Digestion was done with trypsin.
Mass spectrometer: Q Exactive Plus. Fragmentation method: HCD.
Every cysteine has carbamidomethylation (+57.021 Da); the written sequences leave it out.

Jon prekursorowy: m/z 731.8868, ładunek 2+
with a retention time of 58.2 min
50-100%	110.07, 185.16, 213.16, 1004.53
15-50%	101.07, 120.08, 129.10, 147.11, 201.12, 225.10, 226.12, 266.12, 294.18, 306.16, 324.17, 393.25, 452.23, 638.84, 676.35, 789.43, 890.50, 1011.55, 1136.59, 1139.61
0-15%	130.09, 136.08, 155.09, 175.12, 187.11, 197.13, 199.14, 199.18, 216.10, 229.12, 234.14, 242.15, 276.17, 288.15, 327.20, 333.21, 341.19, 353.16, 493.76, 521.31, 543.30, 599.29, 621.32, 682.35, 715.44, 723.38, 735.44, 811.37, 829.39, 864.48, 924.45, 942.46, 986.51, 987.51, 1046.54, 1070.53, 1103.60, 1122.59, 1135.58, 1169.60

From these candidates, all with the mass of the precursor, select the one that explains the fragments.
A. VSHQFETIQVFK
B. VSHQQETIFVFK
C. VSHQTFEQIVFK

Option A. Matched b and y ions by option: 18 for A, 12 for B and 13 for C.

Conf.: high, 99%
Matched peaks: 147.11 [y1+], 294.18 [y2+], 393.25 [y3+], 521.31 [y4+], 735.44 [y6+], 864.48 [y7+], 1011.55 [y8+], 1139.61 [y9+], 638.84 [y10++], 682.35 [y11++], 187.11 [b2+], 324.17 [b3+], 452.23 [b4+], 599.29 [b5+], 829.39 [b7+], 942.46 [b8+], 1070.53 [b9+], 1169.60 [b10+], 129.10 [y1-H2O+], 130.09 [y1-NH3+], 276.17 [y2-H2O+], 1122.59 [y9-NH3+], 306.16 [b3-H2O+], 811.37 [b7-H2O+], 924.45 [b8-H2O+], 723.38 [prec-NH3++], 225.10 [SH internal], 242.15 [IQ internal], 266.12 [HQ internal], 353.16 [SHQ internal], 101.07 [Imm-Q], 110.07 [Imm-H], 120.08 [Imm-F]